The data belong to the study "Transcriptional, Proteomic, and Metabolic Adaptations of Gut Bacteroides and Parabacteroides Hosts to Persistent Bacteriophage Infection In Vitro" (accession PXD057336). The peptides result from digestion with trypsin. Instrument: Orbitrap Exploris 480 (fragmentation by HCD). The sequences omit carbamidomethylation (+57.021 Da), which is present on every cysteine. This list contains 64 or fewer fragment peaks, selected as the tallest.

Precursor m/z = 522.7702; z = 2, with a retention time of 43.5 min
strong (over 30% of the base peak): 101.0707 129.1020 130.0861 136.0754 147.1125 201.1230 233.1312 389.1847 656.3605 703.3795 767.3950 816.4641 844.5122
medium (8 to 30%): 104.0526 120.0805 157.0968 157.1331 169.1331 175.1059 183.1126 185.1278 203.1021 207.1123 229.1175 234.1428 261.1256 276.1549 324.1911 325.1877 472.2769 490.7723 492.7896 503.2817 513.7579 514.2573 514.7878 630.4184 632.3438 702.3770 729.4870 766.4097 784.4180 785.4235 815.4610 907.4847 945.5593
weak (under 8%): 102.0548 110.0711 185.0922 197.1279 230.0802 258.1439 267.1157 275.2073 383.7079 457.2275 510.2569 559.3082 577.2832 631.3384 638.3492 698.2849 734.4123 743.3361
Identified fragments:
y1 147.1125
y2 276.1549
y4 472.2769
y5 559.3082
y6 656.3605
y7 784.4180
b2 261.1256
b3 389.1847
y1-H2O 129.1020
y1-NH3 130.0861
y2-H2O 258.1439
y6-H2O 638.3492
y7-H2O 766.4097
y7-NH3 767.3950
y7-H2O++ 383.7079
b2-CH4SO 197.1279
b3-CH4SO 325.1877
a2 233.1312
parent-CH4SO++ 490.7723
parent-NH3++ 514.2573
internal PSPVE 510.2569
imm Q 101.0707
imm E 102.0548
imm M 104.0526
y7 isotope 785.4235
ID: M(+15.99)LQPSPVEK, probability 0.99
PTMs: oxidation on M1 | Elemental formula: C45H77N11O15S | Error: -6.0 ppm | Cleavages seen: 6 of 8 | Measured neutral mass: 1043.526 Da